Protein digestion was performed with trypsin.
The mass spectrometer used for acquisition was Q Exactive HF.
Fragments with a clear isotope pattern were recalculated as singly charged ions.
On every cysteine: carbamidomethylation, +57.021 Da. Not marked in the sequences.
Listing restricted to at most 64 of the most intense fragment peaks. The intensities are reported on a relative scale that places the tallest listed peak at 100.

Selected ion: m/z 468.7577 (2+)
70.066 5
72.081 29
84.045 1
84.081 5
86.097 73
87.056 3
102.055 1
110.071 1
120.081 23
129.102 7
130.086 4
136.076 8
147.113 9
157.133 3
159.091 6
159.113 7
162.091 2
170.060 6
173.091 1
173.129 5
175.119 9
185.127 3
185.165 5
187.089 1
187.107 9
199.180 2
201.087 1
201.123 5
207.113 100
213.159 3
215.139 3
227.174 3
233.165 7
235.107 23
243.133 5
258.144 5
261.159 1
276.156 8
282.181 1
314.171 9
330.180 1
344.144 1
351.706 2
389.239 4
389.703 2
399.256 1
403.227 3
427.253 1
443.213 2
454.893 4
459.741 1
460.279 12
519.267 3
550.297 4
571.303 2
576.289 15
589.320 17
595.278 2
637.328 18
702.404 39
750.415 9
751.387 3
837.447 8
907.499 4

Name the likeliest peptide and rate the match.
SFLEALEK 0.99

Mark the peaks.
147.113 is y1, 276.156 is y2, 389.239 is y3, 460.279 is y4, 589.320 is y5, 702.404 is y6, 351.706 is y6++, 235.107 is b2, 129.102 is y1-H2O, 130.086 is y1-NH3, 258.144 is y2-H2O, 571.303 is y5-H2O, 330.180 is b3-H2O, 207.113 is a2, 157.133 is int AL-CO, 173.091 is int EA-CO, 185.127 is int AL, 201.087 is int EA, 215.139 is int LE-CO, 233.165 is int FL-CO, 243.133 is int LE, 261.159 is int FL, 314.171 is int LEA, 427.253 is int LEAL, 443.213 is int EALE, 84.045 is E-H2O immonium, 84.081 is K-NH3 immonium, 86.097 is L/I immonium, 102.055 is E immonium, 120.081 is F immonium

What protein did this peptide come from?
Trihelix transcription factor GTL1 (GTL1, Q9C882), residues 287 to 294; the same sequence is also encoded elsewhere (other genes: 3).

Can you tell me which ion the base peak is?
m/z 207.113 is identified as a2, representing the first 2 residues (SF), charge 1+, minus CO.

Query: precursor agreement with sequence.
Theoretical m/z 468.7555; mass error +4.7 ppm.

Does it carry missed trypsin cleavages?
Missed cleavages: none.